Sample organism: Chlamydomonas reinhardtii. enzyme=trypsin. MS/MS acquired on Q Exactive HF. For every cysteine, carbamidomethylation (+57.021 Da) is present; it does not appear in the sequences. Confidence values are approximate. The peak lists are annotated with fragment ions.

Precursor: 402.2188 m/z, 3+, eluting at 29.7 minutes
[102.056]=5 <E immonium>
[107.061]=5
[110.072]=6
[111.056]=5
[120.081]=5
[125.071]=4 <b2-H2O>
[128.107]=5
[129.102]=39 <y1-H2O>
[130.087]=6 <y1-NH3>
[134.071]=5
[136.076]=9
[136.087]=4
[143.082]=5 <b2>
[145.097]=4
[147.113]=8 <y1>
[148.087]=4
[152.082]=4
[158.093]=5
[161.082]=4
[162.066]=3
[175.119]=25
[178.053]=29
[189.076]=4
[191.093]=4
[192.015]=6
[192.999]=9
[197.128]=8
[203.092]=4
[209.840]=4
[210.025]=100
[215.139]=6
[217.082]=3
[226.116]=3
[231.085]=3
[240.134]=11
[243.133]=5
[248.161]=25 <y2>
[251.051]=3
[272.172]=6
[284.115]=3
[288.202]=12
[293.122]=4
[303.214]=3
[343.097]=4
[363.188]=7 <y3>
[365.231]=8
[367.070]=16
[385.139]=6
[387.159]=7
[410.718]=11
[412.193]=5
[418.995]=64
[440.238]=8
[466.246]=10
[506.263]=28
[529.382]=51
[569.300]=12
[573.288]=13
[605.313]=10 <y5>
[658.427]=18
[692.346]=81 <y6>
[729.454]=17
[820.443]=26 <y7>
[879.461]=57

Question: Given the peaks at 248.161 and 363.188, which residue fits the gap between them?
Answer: The spacing comes out at 115.027. That corresponds to aspartate (D), residue mass 115.027.

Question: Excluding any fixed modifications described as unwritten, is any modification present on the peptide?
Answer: No modifications to list.

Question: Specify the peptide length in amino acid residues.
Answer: 11 residues.

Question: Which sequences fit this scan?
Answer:
1. AALEKSLEDTK (99%)